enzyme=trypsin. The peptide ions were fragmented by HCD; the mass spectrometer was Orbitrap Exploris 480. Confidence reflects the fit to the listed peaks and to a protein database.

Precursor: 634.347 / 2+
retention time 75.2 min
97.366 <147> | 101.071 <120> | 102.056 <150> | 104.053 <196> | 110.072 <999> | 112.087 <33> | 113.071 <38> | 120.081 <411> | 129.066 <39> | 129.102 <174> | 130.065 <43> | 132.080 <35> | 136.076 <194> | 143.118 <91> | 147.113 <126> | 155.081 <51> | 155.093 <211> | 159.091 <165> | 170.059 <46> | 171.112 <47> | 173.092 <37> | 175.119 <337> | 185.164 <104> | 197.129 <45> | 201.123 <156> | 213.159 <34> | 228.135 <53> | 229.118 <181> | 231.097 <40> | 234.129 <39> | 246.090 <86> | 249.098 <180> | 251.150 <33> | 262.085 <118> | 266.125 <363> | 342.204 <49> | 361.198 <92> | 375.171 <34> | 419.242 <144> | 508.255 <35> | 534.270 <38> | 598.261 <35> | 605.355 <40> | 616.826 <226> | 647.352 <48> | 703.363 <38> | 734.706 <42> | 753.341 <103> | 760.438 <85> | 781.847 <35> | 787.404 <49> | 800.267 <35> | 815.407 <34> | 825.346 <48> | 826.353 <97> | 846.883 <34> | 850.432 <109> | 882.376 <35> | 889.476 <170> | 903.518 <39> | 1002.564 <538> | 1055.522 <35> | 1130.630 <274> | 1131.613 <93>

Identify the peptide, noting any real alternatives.
1) HQLEIIDMLR - 99%

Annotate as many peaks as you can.
- Q immonium, 101.071
- E immonium, 102.056
- M immonium, 104.053
- H immonium, 110.072
- R-NH3 immonium, 112.087
- y1, 175.119
- internal ID-CO, 201.123
- internal ID, 229.118
- b2-NH3, 249.098
- b2, 266.125
- internal IID, 342.204
- b3-H2O, 361.198
- y3, 419.242
- b4, 508.255
- y4, 534.270
- y5, 647.352
- y6, 760.438
- y7, 889.476
- y8, 1002.564
- y9, 1130.630

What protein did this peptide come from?
ABC transporter related protein (Pden_4828, A1BBJ5), residues 176 to 185.

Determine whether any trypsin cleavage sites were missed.
Zero missed sites.

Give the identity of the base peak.
The m/z 110.072 peak is H immonium, meaning the immonium ion of histidine.